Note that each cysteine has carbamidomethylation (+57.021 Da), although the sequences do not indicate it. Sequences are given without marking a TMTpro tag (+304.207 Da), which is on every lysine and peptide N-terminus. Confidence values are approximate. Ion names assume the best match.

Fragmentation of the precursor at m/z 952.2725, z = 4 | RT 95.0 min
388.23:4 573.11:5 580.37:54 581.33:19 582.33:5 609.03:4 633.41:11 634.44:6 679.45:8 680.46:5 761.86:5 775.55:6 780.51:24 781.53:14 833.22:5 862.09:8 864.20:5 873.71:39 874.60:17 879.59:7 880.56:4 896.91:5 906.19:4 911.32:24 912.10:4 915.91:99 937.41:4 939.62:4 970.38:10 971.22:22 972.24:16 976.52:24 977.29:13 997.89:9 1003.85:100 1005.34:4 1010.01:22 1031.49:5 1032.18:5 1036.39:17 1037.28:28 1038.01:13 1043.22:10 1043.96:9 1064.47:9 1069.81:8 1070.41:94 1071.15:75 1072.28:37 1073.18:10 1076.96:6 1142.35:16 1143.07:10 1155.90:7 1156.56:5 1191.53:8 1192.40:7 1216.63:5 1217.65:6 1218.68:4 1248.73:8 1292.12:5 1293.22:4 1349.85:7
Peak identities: 580.37 y2 +KE, 679.45 y3 +V, 780.51 y4 +T, 879.59 y5 +V, 1217.65 b10, 1036.39 b15++, 1248.73 b20++, 1292.12 b21++ +S, 1349.85 b22++ +D, 1070.41 b9-H2O, 581.33 y2 isotope, 781.53 y4 isotope, 880.56 y5 isotope, 1218.68 b10 isotope
Candidate: AQ[+0.9840]GPAASAEEPKPVEAPAANSDQTVTVKE
Conf.: speculative, 30%
Alternatives: AQGPAASAEEPKPVEAPAAN[+0.9840]SDQTVTVKE, speculative, 25%; AQGPAASAEEPKPVEAPAANSDQTVTVKE via the M+1 peak, speculative, 5%; something unlisted, tentative, 40%

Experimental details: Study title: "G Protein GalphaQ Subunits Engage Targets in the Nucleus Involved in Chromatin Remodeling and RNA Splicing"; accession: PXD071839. Species: Homo sapiens. Experimental condition: strain: HEK293A; material: cells; extract: streptavidin pulldown of biotinylated proteins; multiplexed conditions: Galphaq(Q209L)-TurboID, Galphaq(wild type)-TurboID, TurboID-CaaX control. The digesting enzyme was trypsin. Instrument: Orbitrap Fusion; fragmentation: CID. Fragment masses are of low resolution, good to about 0.5 m/z.